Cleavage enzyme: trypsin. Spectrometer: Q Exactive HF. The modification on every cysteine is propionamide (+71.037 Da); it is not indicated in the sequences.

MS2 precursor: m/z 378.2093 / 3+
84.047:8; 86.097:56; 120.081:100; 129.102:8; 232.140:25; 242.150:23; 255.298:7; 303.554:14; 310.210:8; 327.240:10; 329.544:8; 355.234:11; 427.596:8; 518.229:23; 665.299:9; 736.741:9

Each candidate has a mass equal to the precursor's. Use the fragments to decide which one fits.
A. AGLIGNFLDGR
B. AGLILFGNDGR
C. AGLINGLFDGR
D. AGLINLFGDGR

AGLILFGNDGR, option B.

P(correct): 99%
Peaks accounted for: [(120.081, "immonium F"), (86.097, "immonium L/I"), (232.140, "y2"), (518.229, "y5"), (242.150, "b3"), (355.234, "b4"), (327.240, "a4"), (665.299, "y6")]